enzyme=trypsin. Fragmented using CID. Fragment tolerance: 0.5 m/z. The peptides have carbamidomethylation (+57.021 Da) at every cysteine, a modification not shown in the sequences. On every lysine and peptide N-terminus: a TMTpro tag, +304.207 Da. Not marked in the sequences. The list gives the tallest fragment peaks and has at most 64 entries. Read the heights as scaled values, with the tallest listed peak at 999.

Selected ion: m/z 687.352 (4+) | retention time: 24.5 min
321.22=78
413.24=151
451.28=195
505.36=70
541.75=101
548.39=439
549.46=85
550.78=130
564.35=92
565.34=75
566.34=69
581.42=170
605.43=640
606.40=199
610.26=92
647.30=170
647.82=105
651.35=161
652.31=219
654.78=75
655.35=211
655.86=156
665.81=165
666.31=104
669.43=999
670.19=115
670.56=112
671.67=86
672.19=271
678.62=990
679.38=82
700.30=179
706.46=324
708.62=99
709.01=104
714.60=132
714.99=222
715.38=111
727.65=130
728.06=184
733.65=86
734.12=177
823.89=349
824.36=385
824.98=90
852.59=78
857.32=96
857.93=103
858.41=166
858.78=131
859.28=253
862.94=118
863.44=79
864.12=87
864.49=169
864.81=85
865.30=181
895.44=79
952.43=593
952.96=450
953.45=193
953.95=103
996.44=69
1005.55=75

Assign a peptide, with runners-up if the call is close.
AEGTVNEGRPESDAADHTGPK
Confidence in the match: 0.99

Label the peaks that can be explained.
451.28,y1
548.39,y2
605.43,y3
706.46,y4
505.36,b2
1005.55,b7
824.36,b13(2+)
952.43,b16(2+)
858.41,b6-18
549.46,y2 isotope
606.40,y3 isotope

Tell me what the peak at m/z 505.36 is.
Ion: b2. m/z: 505.36. Corresponds to the first 2 residues (AE), charge 1+.

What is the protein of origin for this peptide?
Mitochondrial assembly of ribosomal large subunit protein 1 (MALSU1, Q96EH3), residues 71 to 91.